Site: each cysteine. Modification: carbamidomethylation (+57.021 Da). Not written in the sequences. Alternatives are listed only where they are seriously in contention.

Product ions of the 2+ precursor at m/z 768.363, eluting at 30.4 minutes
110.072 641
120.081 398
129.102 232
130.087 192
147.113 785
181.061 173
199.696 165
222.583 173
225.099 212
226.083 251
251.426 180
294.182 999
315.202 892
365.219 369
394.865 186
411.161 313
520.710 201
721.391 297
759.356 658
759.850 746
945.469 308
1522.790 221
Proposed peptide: QNQGYSHNEIAFK
ID confidence: 0.90
Formula: C67H98N20O22
Theoretical neutral mass: 1534.7165 Da
Matched intensity: 73%
Bonds covered: 4 of 12
Precursor neutral mass: 1534.711 Da
Residues the ladder does not order: Q1-H7, N8-I10
Marked peaks: 294.182 (y2); 147.113 (y1); 759.850 (precursor-NH3++); 759.356 (precursor-H2O++); 110.072 (imm. H); 120.081 (imm. F); 365.219 (y3); 411.161 (b4-NH3); 721.391 (y6); 226.083 (b2-NH3); 129.102 (y1-H2O); 225.099 (b2-H2O); 520.710 (b9-H2O++); 130.087 (y1-NH3)

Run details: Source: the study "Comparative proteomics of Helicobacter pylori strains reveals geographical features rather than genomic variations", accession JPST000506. Recorded for this sample: organism: Helicobacter pylori. Enzyme: trypsin.